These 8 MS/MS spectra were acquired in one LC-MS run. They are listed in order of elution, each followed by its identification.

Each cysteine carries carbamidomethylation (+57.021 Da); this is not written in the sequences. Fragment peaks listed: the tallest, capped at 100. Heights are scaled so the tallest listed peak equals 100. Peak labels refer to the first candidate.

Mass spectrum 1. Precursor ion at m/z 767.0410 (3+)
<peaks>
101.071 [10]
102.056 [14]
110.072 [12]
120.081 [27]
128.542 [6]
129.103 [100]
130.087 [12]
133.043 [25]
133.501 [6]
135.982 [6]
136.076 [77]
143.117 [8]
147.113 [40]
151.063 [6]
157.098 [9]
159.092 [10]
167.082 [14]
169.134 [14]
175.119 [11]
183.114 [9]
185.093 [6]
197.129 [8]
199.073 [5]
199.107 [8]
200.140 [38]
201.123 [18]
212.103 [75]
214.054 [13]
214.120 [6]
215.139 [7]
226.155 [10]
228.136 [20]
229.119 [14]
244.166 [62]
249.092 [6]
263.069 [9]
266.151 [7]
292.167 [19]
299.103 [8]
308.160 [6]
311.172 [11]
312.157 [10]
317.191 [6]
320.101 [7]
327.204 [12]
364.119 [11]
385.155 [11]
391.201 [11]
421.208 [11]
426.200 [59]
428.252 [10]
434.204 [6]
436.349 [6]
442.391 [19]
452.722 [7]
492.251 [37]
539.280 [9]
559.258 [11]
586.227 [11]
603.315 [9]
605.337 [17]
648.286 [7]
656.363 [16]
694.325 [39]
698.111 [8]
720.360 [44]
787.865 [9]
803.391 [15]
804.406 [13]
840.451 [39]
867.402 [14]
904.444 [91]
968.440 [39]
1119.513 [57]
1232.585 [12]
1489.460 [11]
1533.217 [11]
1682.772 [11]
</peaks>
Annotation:
147.113 → y1 +K
244.166 → y2 +P
391.201 → y3 +M(ox)
492.251 → y4 +T
605.337 → y5 +I
720.360 → y6 +D
867.402 → y7 +M(ox)
434.204 → y7^2+
968.440 → y8 +T
803.391 → y14^2+
292.167 → b2 +YK
421.208 → b3 +E
694.325 → b5 +LC
1119.513 → b9
1232.585 → b10 +L
904.444 → b15^2+
129.103 → y1-H2O
130.087 → y1-NH3
226.155 → y2-H2O
327.204 → y3-CH4SO
428.252 → y4-CH4SO
656.363 → y6-CH4SO
183.114 → internal-VT-H2O
197.129 → internal-IT-H2O
201.123 → internal-VT
212.103 → internal-PN
214.120 → internal-NV
215.139 → internal-IT
229.119 → internal-DL
249.092 → internal-TM(ox)
263.069 → internal-M(ox)D
311.172 → internal-PNV
364.119 → internal-TM(ox)D
426.200 → internal-PNVD
539.280 → internal-PNVDL
102.056 → E immonium
133.043 → C(cam) immonium
136.076 → Y immonium
Ranked matches:
* YKELCPNVDLVTM(ox)DITM(ox)PK: firm, 99%
PTMs: oxidation on M13 and oxidation on M17; Elemental formula: C99H163N23O33S3; Cleavages seen: 13 of 18; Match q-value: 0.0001

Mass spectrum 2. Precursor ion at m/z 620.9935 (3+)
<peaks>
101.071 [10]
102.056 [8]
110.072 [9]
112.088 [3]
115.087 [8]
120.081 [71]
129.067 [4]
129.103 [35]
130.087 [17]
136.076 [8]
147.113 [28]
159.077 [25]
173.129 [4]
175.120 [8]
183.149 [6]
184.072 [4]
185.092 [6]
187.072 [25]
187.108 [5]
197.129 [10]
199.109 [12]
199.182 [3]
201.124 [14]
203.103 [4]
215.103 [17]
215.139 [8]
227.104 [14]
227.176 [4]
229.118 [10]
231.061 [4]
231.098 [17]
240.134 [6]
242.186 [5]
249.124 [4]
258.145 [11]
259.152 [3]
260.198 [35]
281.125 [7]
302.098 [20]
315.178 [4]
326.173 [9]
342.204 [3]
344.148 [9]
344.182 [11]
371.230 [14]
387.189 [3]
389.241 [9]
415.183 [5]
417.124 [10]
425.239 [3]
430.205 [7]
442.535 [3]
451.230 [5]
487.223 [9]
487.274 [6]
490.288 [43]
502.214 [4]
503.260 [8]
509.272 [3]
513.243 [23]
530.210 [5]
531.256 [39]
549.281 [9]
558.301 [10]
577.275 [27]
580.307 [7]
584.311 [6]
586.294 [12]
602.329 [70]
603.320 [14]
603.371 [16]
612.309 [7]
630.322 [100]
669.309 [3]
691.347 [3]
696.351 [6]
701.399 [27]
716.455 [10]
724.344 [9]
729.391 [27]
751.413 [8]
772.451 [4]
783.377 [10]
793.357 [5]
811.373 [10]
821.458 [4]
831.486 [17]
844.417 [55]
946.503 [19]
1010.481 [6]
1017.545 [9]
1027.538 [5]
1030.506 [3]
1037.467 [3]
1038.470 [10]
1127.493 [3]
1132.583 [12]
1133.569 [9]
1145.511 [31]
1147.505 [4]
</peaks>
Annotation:
147.113 → y1 +K
260.198 → y2 +L
389.241 → y3 +E
490.288 → y4 +T
603.371 → y5 +I
716.455 → y6 +L
831.486 → y7 +D
946.503 → y8 +D
1017.545 → y9 +A
509.272 → y9^2+
1132.583 → y10 +D
430.205 → b4
531.256 → b5 +T
630.322 → b6 +V
729.391 → b7 +V
844.417 → b8 +D
1145.511 → b11 +ADD
129.103 → y1-H2O
130.087 → y1-NH3
242.186 → y2-H2O
371.230 → y3-H2O
513.243 → b5-H2O
612.309 → b6-H2O
1127.493 → b11-H2O
503.260 → a5
602.329 → a6
701.399 → a7
240.134 → internal-GTV-H2O
258.145 → internal-GTV
302.098 → internal-DAD
326.173 → internal-ITE-H2O
342.204 → internal-DLI
344.148 → internal-DDL
344.182 → internal-ITE
387.189 → internal-EGTV
415.183 → internal-ADDL
417.124 → internal-DADD
102.056 → E immonium
112.088 → R-NH3 immonium
Ranked matches:
* SREGTVVDADDLITELK: firm, 99%
PTMs: none; Elemental formula: C78H133N21O31; Cleavages seen: 13 of 16; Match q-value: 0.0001; Source protein: Arginine--tRNA ligase (argS, A0AA87TEW0)

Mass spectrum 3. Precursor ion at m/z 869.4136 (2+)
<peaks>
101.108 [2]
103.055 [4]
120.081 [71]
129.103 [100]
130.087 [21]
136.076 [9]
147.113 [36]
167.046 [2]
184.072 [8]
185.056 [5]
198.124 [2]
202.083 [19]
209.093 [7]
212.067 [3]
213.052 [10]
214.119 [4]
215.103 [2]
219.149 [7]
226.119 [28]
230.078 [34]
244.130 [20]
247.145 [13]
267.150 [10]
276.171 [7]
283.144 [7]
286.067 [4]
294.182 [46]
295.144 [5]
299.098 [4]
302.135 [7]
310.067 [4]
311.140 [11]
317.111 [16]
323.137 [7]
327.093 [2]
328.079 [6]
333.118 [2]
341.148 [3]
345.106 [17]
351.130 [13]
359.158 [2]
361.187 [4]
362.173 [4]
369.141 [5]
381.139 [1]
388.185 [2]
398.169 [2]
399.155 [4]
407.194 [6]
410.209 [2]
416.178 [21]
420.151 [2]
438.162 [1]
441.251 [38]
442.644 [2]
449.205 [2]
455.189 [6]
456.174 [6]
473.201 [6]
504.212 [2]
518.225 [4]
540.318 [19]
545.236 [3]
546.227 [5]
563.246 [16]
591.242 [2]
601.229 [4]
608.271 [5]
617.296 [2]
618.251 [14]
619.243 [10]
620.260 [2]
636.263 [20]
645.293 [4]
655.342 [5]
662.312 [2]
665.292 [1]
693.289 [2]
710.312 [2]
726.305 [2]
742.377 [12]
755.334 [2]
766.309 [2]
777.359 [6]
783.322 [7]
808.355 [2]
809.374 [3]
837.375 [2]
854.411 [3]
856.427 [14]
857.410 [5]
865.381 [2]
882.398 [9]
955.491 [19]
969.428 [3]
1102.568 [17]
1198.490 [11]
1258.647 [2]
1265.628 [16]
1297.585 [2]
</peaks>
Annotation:
147.113 → y1 +K
294.182 → y2 +F
441.251 → y3 +F
540.318 → y4 +V
655.342 → y5 +D
742.377 → y6 +S
856.427 → y7 +N
955.491 → y8 +V
1102.568 → y9 +F
1265.628 → y10 +Y
230.078 → b2 +ND
345.106 → b3 +D
473.201 → b4 +K
636.263 → b5 +Y
783.322 → b6 +F
882.398 → b7 +V
1198.490 → b10 +NSD
1297.585 → b11 +V
129.103 → y1-H2O
130.087 → y1-NH3
276.171 → y2-H2O
212.067 → b2-H2O
213.052 → b2-NH3
327.093 → b3-H2O
328.079 → b3-NH3
455.189 → b4-H2O
456.174 → b4-NH3
618.251 → b5-H2O
619.243 → b5-NH3
766.309 → b6-NH3
865.381 → b7-NH3
591.242 → b10-NH3^2+
202.083 → a2
317.111 → a3
608.271 → a5
755.334 → a6
854.411 → a7
214.119 → internal-VN
215.103 → internal-DV
219.149 → internal-FV-CO
244.130 → internal-DK
247.145 → internal-FV
267.150 → internal-FF-CO
283.144 → internal-YF-CO
295.144 → internal-FF
302.135 → internal-SDV
311.140 → internal-YF
359.158 → internal-DDK
361.187 → internal-FVN
362.173 → internal-DVF
407.194 → internal-DKY
410.209 → internal-YFV
416.178 → internal-VNSD
449.205 → internal-SDVF
101.108 → K immonium
120.081 → F immonium
136.076 → Y immonium
Ranked matches:
* NDDKYFVNSDVFFK: firm, 99%
PTMs: none; Elemental formula: C81H112N18O25; Cleavages seen: 12 of 13; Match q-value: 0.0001; Source protein: Cadherin domain-containing protein (HMPREF9195_00103, A0AA87THL0)

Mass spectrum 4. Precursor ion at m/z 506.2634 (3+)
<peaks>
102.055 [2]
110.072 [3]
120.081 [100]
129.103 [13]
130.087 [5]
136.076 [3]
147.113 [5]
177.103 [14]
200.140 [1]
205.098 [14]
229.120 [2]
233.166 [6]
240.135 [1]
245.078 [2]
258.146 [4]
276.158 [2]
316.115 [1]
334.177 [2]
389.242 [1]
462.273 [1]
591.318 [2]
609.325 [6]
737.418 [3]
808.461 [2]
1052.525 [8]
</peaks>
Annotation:
147.113 → y1 +K
276.158 → y2 +E
389.242 → y3 +L
609.325 → y5 +GY
737.418 → y6 +K
808.461 → y7 +A
1052.525 → y9 +DE
205.098 → b2 +FG
129.103 → y1-H2O
130.087 → y1-NH3
258.146 → y2-H2O
591.318 → y5-H2O
177.103 → a2
200.140 → internal-AK
229.120 → internal-ID
245.078 → internal-DE
316.115 → internal-DEA
334.177 → internal-GYL
462.273 → internal-KGYL
102.055 → E immonium
120.081 → F immonium
136.076 → Y immonium
Ranked matches:
* FGFIDEAKGYLEK: firm, 99%
PTMs: none; Elemental formula: C72H105N15O21; Cleavages seen: 8 of 12; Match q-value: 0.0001; Source protein: Alcohol dehydrogenase iron-type/glycerol dehydrogenase GldA domain-containing protein (HMPREF9195_01532, A0AA87TG55)

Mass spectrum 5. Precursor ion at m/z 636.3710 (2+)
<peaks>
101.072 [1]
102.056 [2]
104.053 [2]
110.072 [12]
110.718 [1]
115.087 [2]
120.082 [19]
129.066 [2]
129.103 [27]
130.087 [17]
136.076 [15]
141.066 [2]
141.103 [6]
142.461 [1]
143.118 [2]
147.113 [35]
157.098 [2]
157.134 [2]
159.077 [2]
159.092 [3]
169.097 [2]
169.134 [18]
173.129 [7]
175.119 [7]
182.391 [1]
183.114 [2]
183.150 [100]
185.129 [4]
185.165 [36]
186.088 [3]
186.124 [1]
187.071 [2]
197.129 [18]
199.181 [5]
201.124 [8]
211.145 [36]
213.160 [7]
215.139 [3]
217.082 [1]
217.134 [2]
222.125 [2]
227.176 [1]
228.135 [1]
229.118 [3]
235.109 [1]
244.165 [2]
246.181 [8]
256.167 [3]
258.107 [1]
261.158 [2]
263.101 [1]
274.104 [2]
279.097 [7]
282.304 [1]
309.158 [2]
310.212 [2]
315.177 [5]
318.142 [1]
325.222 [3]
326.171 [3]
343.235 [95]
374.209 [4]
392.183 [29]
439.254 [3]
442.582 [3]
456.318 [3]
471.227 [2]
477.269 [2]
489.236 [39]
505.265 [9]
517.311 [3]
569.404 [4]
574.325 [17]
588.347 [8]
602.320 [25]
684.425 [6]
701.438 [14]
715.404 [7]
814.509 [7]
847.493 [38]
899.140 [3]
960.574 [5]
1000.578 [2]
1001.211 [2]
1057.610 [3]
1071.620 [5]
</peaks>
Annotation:
175.119 → y1 +R
517.311 → y5
588.347 → y6 +A
701.438 → y7 +L
814.509 → y8 +L
1000.578 → y10 +DA
1071.620 → y11 +A
201.124 → b2 +LS
315.177 → y3-H2O
183.114 → b2-H2O
173.129 → a2
244.165 → a3
Ranked matches:
* LSADALLAALASR: good, 90%
PTMs: none; Elemental formula: C55H98N16O18; Cleavages seen: 7 of 12; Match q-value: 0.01; Source protein: RNA methyltransferase, TrmH family, group 3 (HMPREF9195_01614, A0AA87NQ40)

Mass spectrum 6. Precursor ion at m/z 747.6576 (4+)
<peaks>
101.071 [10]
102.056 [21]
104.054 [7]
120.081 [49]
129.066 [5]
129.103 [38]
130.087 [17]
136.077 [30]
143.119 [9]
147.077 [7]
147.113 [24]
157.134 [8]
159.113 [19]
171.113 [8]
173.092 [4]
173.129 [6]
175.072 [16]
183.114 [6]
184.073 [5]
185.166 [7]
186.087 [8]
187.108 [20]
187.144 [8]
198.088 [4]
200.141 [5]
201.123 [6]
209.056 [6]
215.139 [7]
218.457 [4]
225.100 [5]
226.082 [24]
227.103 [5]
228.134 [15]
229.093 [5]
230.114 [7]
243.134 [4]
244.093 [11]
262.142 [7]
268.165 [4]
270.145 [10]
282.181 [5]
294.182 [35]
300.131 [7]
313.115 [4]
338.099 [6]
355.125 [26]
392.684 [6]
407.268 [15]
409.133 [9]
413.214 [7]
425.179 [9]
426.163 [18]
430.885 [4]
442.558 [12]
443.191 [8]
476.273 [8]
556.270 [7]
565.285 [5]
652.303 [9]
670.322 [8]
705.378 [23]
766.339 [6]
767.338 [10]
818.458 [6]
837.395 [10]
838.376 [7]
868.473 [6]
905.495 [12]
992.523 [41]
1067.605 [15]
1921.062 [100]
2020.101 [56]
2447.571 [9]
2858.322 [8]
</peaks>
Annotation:
147.113 → y1 +K
294.182 → y2 +F
407.268 → y3 +I
1921.062 → y16
2020.101 → y17 +V
443.191 → b4
556.270 → b5 +L
670.322 → b6 +N
129.103 → y1-H2O
130.087 → y1-NH3
225.100 → b2-H2O
226.082 → b2-NH3
355.125 → b3-NH3
425.179 → b4-H2O
426.163 → b4-NH3
652.303 → b6-H2O
766.339 → b7-H2O
767.338 → b7-NH3
837.395 → b8-H2O
838.376 → b8-NH3
101.071 → a1
159.113 → internal-VS-CO
173.129 → internal-VT-CO
183.114 → internal-VT-H2O
186.087 → internal-NA
187.108 → internal-VS
200.141 → internal-LN-CO
201.123 → internal-VT
215.139 → internal-EL-CO
227.103 → internal-PE
228.134 → internal-LN
229.093 → internal-NN
243.134 → internal-EL
244.093 → internal-NE
300.131 → internal-NNA
413.214 → internal-ALNN
102.056 → E immonium
120.081 → F immonium
Ranked matches:
* QNEALNNALVSVTNELRKPENFVIFK: good, 90%
PTMs: none; Elemental formula: C133H215N37O41; Cleavages seen: 8 of 25; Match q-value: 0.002; Source protein: PpiC domain-containing protein (HMPREF9195_00652, A0AA87NS34)

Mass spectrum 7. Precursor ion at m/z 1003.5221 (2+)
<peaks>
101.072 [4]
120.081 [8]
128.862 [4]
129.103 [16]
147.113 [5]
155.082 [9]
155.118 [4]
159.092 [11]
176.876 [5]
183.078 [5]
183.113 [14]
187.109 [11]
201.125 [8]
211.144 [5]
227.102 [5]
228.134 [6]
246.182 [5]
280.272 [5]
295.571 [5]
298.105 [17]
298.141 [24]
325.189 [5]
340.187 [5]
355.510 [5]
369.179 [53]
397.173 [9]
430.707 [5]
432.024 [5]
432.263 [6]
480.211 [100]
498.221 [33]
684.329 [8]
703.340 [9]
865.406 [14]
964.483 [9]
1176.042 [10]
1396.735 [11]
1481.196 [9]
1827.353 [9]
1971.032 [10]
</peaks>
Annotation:
147.113 → y1 +K
246.182 → y2 +V
432.263 → y3 +W
183.078 → b2 +(pyro)-QA
298.105 → b3 +D
397.173 → b4 +V
498.221 → b5 +T
129.103 → y1-H2O
480.211 → b5-H2O
155.082 → a2
369.179 → a4
183.113 → internal-VT-H2O
201.125 → internal-VT
211.144 → internal-LP
228.134 → internal-GLG
325.189 → internal-PGLG
101.072 → Q immonium
120.081 → F immonium
159.092 → W immonium
Ranked matches:
* (pyro)-QADVTLPGLGTFEYVWVK: good, 90%
PTMs: cyclisation to pyroglutamate on the N-terminus; Elemental formula: C96H140N20O27; Cleavages seen: 7 of 17; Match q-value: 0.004; Source protein: DUF1565 domain-containing protein (HMPREF9195_00873, A0AA87NR68)

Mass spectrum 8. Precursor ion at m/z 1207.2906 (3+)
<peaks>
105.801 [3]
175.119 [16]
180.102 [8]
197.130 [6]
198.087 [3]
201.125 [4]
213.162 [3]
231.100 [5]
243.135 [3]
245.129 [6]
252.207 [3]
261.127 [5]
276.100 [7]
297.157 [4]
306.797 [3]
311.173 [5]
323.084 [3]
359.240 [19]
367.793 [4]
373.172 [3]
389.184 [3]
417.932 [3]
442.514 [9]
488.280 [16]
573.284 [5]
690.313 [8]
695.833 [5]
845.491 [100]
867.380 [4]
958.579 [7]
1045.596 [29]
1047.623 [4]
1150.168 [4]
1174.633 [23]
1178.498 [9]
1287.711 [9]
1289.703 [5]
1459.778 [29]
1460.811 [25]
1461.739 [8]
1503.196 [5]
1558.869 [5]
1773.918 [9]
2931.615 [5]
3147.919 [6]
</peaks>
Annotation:
175.119 → y1 +R
359.240 → y3 +AI
488.280 → y4 +E
845.491 → y7 +PFI
958.579 → y8 +L
1045.596 → y9 +S
1174.633 → y10 +E
1287.711 → y11 +I
1459.778 → y13 +GD
1558.869 → y14 +V
1773.918 → y17 +GGT
261.127 → b2 +IM(ox)
389.184 → b3 +Q
690.313 → b6 +TAE
1178.498 → b11
197.130 → b2-CH4SO
201.125 → internal-TV
243.135 → internal-EI
245.129 → internal-PF
276.100 → internal-M(ox)Q
373.172 → internal-GSDI
Ranked matches:
* IM(ox)QTAEQTGSDIVITEIGGTVGDIESLPFIEAIR: good, 90%
PTMs: oxidation on M2; Elemental formula: C157H259N39O56S; Cleavages seen: 15 of 33; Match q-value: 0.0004; Source protein: CTP synthase (pyrG, A0AA87NRH1)

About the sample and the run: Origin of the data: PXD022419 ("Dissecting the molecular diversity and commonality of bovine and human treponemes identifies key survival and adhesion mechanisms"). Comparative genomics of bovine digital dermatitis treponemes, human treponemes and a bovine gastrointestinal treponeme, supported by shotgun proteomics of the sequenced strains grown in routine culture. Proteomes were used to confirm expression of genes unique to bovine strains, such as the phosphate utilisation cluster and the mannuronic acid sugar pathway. The sample: organism: Treponema sp. T19; material: cell pellet. The protease here was trypsin. Which instrument? Q Exactive.